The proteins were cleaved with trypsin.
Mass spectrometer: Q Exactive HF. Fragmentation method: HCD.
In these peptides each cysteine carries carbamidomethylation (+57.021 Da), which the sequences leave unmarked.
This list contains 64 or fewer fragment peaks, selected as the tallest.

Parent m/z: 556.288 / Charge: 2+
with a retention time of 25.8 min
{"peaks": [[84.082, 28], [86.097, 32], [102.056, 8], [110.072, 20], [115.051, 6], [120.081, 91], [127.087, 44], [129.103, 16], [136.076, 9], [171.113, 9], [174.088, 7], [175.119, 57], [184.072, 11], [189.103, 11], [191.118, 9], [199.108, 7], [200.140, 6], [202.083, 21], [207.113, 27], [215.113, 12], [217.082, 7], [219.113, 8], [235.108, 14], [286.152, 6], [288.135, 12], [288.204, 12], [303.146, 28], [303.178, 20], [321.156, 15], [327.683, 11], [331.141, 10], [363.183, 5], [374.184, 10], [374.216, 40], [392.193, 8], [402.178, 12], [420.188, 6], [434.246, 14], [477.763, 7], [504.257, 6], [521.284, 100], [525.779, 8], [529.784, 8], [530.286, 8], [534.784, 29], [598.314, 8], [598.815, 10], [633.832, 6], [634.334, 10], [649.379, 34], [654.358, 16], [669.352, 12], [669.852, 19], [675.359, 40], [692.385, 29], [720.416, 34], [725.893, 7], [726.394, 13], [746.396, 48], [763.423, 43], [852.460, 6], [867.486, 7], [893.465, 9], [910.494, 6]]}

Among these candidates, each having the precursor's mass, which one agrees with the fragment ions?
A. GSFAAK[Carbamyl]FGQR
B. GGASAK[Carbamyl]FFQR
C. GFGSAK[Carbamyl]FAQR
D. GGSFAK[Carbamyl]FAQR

GGSFAK[Carbamyl]FAQR, candidate D.

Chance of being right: 90%
Matched peaks:
y1 +R: 175.119
y2 +Q: 303.178
y3 +A: 374.216
y4 +F: 521.284
y5 +K[Carbamyl]: 692.385
y6 +A: 763.423
y7 +F: 910.494
b2 +GG: 115.051
b3 +S: 202.083
b5 +FA: 420.188
y2-17: 286.152
y4-17: 504.257
y5-17: 675.359
y6-17: 746.396
y7-17: 893.465
b3-18: 184.072
b4-18: 331.141
b5-18: 402.178
a3: 174.088
a5: 392.193
internal FA-28: 191.118
internal SF-28: 207.113
internal FA: 219.113
internal SF: 235.108
immonium F: 120.081